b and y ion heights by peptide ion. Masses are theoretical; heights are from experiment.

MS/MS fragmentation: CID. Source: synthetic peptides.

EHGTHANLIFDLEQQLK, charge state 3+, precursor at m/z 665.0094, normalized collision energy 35
258.6606 1 y4^2
260.1969 4 y2
267.1088 3 b2
281.6221 1 b5^2
317.1406 1 b6^2
323.1819 1 y5^2
324.1302 1 b3
374.1621 5 b7^2
379.7240 2 y6^2
388.2554 8 y3
425.1779 1 b4
430.7041 38 b8^2
437.2375 3 y7^2
487.2462 88 b9^2
510.7717 23 y8^2
516.3140 23 y4
560.7803 41 b10^2
562.2368 7 b5
567.3137 6 y9^2
618.2938 34 b11^2
623.8557 1 y10^2
633.2739 3 b6
645.3566 40 y5
674.8359 17 b12^2
680.8772 1 y11^2
716.3958 1 y12^2
739.3572 21 b13^2
747.3169 3 b7
758.4407 28 y6
784.9252 2 y13^2
803.3864 17 b14^2
835.4490 1 y14^2
860.4009 13 b8
863.9598 17 y15^2
867.4157 18 b15^2
873.4677 43 y7
923.9578 63 b16^2
973.4850 18 b9
1020.5360 100 y8
1120.5535 2 b10
1133.6201 12 y9
1235.5803 1 b11
1246.7042 1 y10
1360.7471 1 y11

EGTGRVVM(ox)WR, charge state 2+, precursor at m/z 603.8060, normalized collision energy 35
175.1190 2 y1
187.0713 1 b2
251.1244 1 b5^2
288.1190 1 b3
300.6586 1 b6^2
345.1405 1 b4
361.1983 6 y2
423.7105 1 b8^2
460.2502 1 y7^2
501.2416 11 b5
508.2337 10 y3
510.7740 5 y8^2
516.7502 1 b9^2
539.2847 100 y9^2
607.3021 1 y4
699.3784 6 b7
706.3705 11 y5
846.4138 6 b8
862.4716 1 y6
1032.4932 8 b9
1077.5623 1 y9

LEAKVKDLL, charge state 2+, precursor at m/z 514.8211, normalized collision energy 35
243.1339 48 b2
245.1860 10 y2
271.1708 1 b5^2
294.1918 1 y5^2
314.1711 9 b3
335.2183 1 b6^2
358.2393 3 y6^2
360.2129 1 y3
392.7318 4 b7^2
393.7578 100 y7^2
442.2660 7 b4
449.2738 68 b8^2
458.2791 34 y8^2
488.3079 19 y4
541.3344 15 b5
587.3763 36 y5
669.4294 8 b6
715.4713 18 y6
784.4564 23 b7
786.5084 92 y7
897.5404 12 b8
915.5510 8 y8

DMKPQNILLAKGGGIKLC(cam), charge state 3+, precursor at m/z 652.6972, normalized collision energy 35
188.0885 1 b3^2
247.0747 1 b2
267.1594 1 y4^2
292.1326 4 y2
295.6702 1 y5^2
324.1809 1 y6^2
357.6656 2 b6^2
375.1697 1 b3
414.2076 2 b7^2
416.7391 4 y8^2
420.2275 4 y3
452.2577 3 y9^2
470.7497 2 b8^2
472.2224 3 b4
508.7997 3 y10^2
527.2917 2 b9^2
533.3116 1 y4
562.8102 1 b10^2
565.3417 5 y11^2
590.3331 3 y5
600.2810 2 b5
626.8577 2 b11^2
647.3545 1 y6
655.3685 1 b12^2
683.8792 1 b13^2
704.3760 32 y7
712.3900 1 b14^2
714.3239 3 b6
742.9345 2 y14^2
768.9319 2 b15^2
791.4609 100 y15^2
827.4080 5 b7
832.4709 20 y8
832.9794 20 b16^2
855.5084 10 y16^2
889.5215 19 b17^2
903.5081 6 y9
940.4921 5 b8
1016.5921 4 y10
1053.5762 5 b9
1124.6133 8 b10
1129.6761 2 y11
1242.7603 1 y12
1252.7083 1 b11
1309.7296 1 b12
1356.8032 1 y13
1366.7511 1 b13
1423.7726 1 b14
1484.8617 1 y14
1536.8567 1 b15
1581.9146 1 y15

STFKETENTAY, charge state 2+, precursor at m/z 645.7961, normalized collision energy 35
182.0812 2 y1
189.0870 1 b2
253.1183 9 y2
336.1554 1 b3
347.6740 1 b6^2
354.1660 4 y3
412.1953 1 b7^2
464.2504 11 b4
468.2089 9 y4
469.2167 2 b8^2
478.2220 1 y8^2
519.7405 35 b9^2
551.7562 6 y9^2
555.2591 100 b10^2
593.2930 6 b5
597.2515 5 y5
602.2800 1 y10^2
694.3406 9 b6
698.2991 2 y6
823.3832 15 b7
827.3417 3 y7
937.4261 9 b8
955.4367 3 y8
1038.4739 19 b9
1102.5051 4 y9
1109.5110 43 b10

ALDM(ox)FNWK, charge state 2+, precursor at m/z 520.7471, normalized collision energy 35
147.1128 1 y1
185.1284 15 b2
300.1554 6 b3
333.1921 12 y2
371.1731 1 y5^2
428.6866 30 y6^2
447.1908 17 b4
447.2350 17 y3
485.2286 17 y7^2
594.2592 20 b5
594.3035 20 y4
708.3021 7 b6
741.3389 13 y5
856.3658 100 y6
894.3815 7 b7
969.4499 1 y7

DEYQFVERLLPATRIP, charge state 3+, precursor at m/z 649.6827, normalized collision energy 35
229.1547 4 y2
245.0768 3 b2
279.1739 1 y5^2
327.7003 32 y6^2
384.2423 9 y7^2
385.2558 6 y3
408.1401 3 b3
486.3035 8 y4
534.2433 52 b8^2
557.3406 13 y5
583.3562 16 y10^2
590.7853 100 b9^2
654.3933 10 y6
683.2672 4 b5
706.4246 2 y12^2
731.3723 7 b12^2
767.4774 12 y7
770.4539 2 y13^2
782.3356 6 b6
851.9856 16 y14^2
859.9467 16 b14^2
880.5615 5 y8
911.3781 1 b7
916.4887 97 b15^2
916.5069 97 y15^2
1036.6626 1 y9
1067.4792 6 b8
1180.5634 27 b9
1293.6473 12 b10

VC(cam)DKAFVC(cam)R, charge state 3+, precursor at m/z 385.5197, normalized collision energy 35
168.0784 1 y2^2
175.1190 1 y1
217.6126 3 y3^2
252.1178 1 b4^2
260.1064 8 b2
287.6363 1 b5^2
291.1469 4 y4^2
326.6654 2 y5^2
335.1496 9 y2
361.1705 7 b6^2
375.1333 2 b3
390.7129 3 y6^2
410.7047 1 b7^2
434.2180 12 y3
448.2263 61 y7^2
490.7201 1 b8^2
503.2282 5 b4
528.2417 100 y8^2
574.2654 2 b5
581.2864 4 y4
652.3235 2 y5
721.3338 2 b6
780.4185 1 y6
820.4022 1 b7

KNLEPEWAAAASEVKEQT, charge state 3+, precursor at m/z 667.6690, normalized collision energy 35
243.1396 1 b4^2
243.1452 1 b2
248.1241 3 y2
253.1345 1 y4^2
356.1872 4 b6^2
356.2292 4 b3
367.1900 2 y6^2
377.1667 3 y3
446.2245 7 y8^2
449.2269 2 b7^2
481.7431 3 y9^2
484.7455 11 b8^2
485.2718 35 b4
505.2617 20 y4
517.2617 3 y10^2
520.2640 30 b9^2
552.7802 9 y11^2
555.7825 48 b10^2
582.3246 12 b5
591.3011 100 b11^2
604.3301 39 y5
634.8171 41 b12^2
645.8199 24 y12^2
699.3384 50 b13^2
710.3412 2 y13^2
711.3672 4 b6
733.3727 14 y6
748.8726 68 b14^2
812.9201 45 b15^2
820.4047 19 y7
823.3889 4 y15^2
877.4414 58 b16^2
891.4418 10 y8
897.4465 6 b7
936.9523 7 y17^2
941.4707 99 b17^2
962.4789 4 y9
968.4836 10 b8
1033.5160 1 y10
1039.5208 10 b9
1104.5531 1 y11
1110.5579 6 b10
1181.5950 5 b11
1268.6270 1 b12
1397.6696 1 b13
1419.6750 1 y13
1496.7380 1 b14

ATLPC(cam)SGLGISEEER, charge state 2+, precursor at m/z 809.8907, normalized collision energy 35
286.1761 1 b3
304.1616 1 y2
383.2289 1 b4
410.1958 1 y7^2
433.2041 1 y3
466.7378 1 y8^2
495.2485 1 y9^2
538.7646 1 y10^2
543.2595 1 b5
562.2467 2 y4
618.7799 1 y11^2
630.2916 1 b6
649.2787 12 y5
667.3063 100 y12^2
687.3130 1 b7
723.8483 16 y13^2
762.3629 2 y6
774.3721 1 y14^2
819.3843 10 y7
857.4186 1 b9
932.4683 2 y8
970.5026 4 b10
989.4898 5 y9
1057.5347 1 b11
1076.5219 5 y10
1186.5773 1 b12
1236.5525 2 y11
1315.6199 1 b13
1333.6052 13 y12
1444.6625 1 b14
1446.6893 1 y13
1547.7369 1 y14

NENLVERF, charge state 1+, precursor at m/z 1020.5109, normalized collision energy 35
322.1874 17 y2
358.1357 10 b3
451.2299 4 y3
471.2198 15 b4
550.2984 2 y4
570.2882 9 b5
663.3824 9 y5
699.3308 3 b6
777.4254 100 y6
855.4319 37 b7
906.4680 6 y7

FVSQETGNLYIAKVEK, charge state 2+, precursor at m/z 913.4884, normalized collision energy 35
276.1554 3 y2
334.1761 1 b3
375.2238 9 y3
462.2347 3 b4
482.2973 1 y8^2
503.3188 9 y4
539.3188 1 y9^2
567.8295 4 y10^2
574.3559 29 y5
591.2773 6 b5
618.3533 2 y11^2
682.8746 3 y12^2
687.4399 13 y6
692.3250 3 b6
726.3801 1 b13^2
749.3464 3 b7
790.4199 100 y14^2
839.9542 15 y15^2
840.4356 15 b15^2
850.5033 28 y7
863.3893 5 b8
963.5873 13 y8
976.4734 7 b9
1077.6302 14 y9
1134.6517 41 y10
1139.5367 7 b10
1235.6995 60 y11
1252.6208 9 b11
1323.6580 7 b12
1364.7421 23 y12
1451.7529 4 b13
1492.8005 2 y13
1550.8213 13 b14
1579.8326 12 y14
1678.9010 1 y15
1679.8639 8 b15

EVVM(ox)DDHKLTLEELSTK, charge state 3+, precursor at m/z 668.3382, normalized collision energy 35
224.6419 1 y4^2
229.1183 4 b2
248.1605 3 y2
289.1632 3 y5^2
328.1867 1 b3
335.1925 8 y3
410.2266 3 y7^2
421.6711 1 b7^2
448.2766 14 y4
485.7186 10 b8^2
517.2924 12 y9^2
542.2606 10 b9^2
577.3192 19 y5
581.3399 19 y10^2
590.2490 8 b5
592.7844 96 b10^2
649.3265 38 b11^2
649.8694 38 y11^2
705.2760 11 b6
706.3618 40 y6
707.3828 23 y12^2
713.8478 3 b12^2
764.8963 38 y13^2
778.3691 5 b13^2
819.4458 45 y7
834.9111 3 b14^2
838.4140 46 y14^2
842.3349 6 b7
878.4271 20 b15^2
887.9482 100 y15^2
920.4935 57 y8
928.9509 10 b16^2
937.4824 4 y16^2
970.4299 5 b8
1033.5775 14 y9
1161.6725 1 y10
1184.5616 1 b10
1298.7314 1 y11